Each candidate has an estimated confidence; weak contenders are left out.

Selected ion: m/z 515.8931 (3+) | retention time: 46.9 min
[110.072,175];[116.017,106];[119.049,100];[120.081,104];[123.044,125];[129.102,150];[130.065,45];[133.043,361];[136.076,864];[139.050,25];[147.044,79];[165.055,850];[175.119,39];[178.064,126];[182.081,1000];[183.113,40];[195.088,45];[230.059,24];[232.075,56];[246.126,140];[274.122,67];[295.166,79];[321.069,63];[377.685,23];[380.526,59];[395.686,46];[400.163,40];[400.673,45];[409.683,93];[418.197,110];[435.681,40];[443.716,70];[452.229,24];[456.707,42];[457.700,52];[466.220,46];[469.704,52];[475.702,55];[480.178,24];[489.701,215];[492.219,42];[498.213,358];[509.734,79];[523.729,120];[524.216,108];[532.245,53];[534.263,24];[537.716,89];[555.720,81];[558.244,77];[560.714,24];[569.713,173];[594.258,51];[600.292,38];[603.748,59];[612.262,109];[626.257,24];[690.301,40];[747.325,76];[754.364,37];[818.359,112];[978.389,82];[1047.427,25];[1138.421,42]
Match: HGK[GG]YM[Oxidation]AC[Carbamidomethyl]C[Carbamidomethyl]LLY
Confidence: near certain
PTMs: a diglycine remnant of ubiquitin on K3, oxidation on M5, carbamidomethylation on C7 and carbamidomethylation on C8 | Molecular formula: C66H100N18O19S3 | Calculated mass: 1544.6574 Da | Intensity explained: 50% | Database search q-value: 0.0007 | Measured neutral mass: 1544.657 Da
Interpreted peaks: 182.08 (y(1)), 136.08 (immonium Y), 133.04 (immonium C(cam)), 489.70 (b(7)++), 110.07 (immonium H), 569.71 (b(8)++), 246.13 (internal-C[Carbamidomethyl]L-CO), 818.36 (b(6)), 409.68 (b(6)++), 978.39 (b(7)), 295.17 (y(2)), 747.33 (b(5)), 274.12 (internal-C[Carbamidomethyl]L), 321.07 (internal-C[Carbamidomethyl]C[Carbamidomethyl]), 232.08 (internal-AC[Carbamidomethyl]), 195.09 (b(2)), 400.67 (b(6)-H2O++), 1138.42 (b(8)), 600.29 (b(4)), 754.36 (b(6)-CH4SO), 626.26 (b(9)++), 560.71 (b(8)-H2O++)

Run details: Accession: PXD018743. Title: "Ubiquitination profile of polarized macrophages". Taxon: Mus musculus. Sample conditions: material: macrophages; treatment: vehicle (PBS); extract: K-ε-GG ubiquitin remnant peptide enrichment. Cleaved with trypsin. Recorded with HCD fragmentation (instrument: Q Exactive).